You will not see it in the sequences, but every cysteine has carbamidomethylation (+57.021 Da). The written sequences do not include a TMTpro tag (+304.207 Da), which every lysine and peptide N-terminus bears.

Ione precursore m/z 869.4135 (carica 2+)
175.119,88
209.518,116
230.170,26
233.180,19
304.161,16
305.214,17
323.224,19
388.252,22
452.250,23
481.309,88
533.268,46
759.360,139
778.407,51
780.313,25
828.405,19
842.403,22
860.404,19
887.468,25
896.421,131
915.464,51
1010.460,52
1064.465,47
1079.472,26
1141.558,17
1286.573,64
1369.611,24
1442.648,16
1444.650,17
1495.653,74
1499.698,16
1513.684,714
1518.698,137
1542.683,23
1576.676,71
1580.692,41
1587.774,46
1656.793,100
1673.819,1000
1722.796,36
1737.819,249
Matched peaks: y1 at 175.119, y2 at 304.161, intact tag at 305.214, b1 at 452.250, y4 at 533.268, y6 at 759.360, b4-CH4SO at 778.407, b4 at 842.403, precursor-H2O^2+ at 860.404, y7 at 896.421, b5-CH4SO at 915.464, y8 at 1010.460, b7-CH4SO at 1141.558, y10 at 1286.573, b10-CH4SO at 1499.698, precursor at 1737.819
Matches:
1. M[Oxidation]FQ[Deamidated]NHPETQER, 90%
2. M[Oxidation]FQN[Deamidated]HPETQER, 10%
Mods: oxidation on M1 and deamidation on Q3; Chemical formula: C67[13C]7H113N19[15N]2O25S; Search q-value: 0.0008; Source protein: Myoglobin (MB, A0A9F2N9H4); Order not fixed by the main ion series: F2-Q3, P6-E7, T8-Q9

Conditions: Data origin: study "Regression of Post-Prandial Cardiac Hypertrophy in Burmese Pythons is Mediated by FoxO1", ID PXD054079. Derived from Python bivittatus. Sample conditions: material: heart ventricle tissue; mixed: pooled feeding timepoints (TMT multiplex). Digestion protease: trypsin. Data acquired on Q Exactive HF-X. Charge deconvolution was applied to those fragments whose charge was readable.